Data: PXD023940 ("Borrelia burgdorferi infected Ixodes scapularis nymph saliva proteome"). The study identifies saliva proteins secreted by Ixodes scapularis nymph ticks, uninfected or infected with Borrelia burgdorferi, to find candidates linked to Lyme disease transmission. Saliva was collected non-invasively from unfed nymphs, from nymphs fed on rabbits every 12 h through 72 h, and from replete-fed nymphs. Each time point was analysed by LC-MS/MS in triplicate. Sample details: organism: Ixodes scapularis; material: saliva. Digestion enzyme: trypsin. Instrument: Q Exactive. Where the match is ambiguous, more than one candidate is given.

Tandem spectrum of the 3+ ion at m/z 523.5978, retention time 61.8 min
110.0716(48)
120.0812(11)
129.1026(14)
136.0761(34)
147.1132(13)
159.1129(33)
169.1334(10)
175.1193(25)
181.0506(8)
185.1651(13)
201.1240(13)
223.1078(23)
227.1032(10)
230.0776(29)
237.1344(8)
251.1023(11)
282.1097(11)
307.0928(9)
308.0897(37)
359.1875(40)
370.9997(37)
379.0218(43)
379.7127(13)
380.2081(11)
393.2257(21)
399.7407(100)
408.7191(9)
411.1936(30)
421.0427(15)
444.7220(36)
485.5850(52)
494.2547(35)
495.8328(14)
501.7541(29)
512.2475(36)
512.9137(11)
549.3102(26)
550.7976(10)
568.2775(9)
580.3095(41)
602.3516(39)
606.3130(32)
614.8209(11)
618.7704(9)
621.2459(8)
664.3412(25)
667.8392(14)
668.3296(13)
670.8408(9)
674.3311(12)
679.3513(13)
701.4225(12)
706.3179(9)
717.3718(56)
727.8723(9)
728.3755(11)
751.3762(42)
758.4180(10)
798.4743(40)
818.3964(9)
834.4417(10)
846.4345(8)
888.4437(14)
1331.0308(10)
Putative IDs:
* NPEQLVHSN(+0.98)GVAFR - 0.99
Theoretical neutral mass: 1567.7743 Da
Precursor mass error: -1.7 ppm
Backbone bonds with an ion: 11 of 13
Protein: Putative vitellogenin-2 (A0A4D5RIF2)
Residues: 36-49
Taxon: Ixodes scapularis
Measured neutral mass: 1567.772 Da
Fragment matches: immonium H at 110.0716, immonium F at 120.0812, y1+ at 175.1193, y3+ at 393.2257, y8++ at 444.7220, y13+++ at 485.5850, y9++ at 494.2547, y5+ at 549.3102, y10++ at 550.7976, y11-NH3++ at 606.3130, y11++ at 614.8209, y6+ at 664.3412, y12-NH3++ at 670.8408, y12++ at 679.3513, y13++ at 727.8723, y13++ M+1 at 728.3755, y7+ at 751.3762, y8+ at 888.4437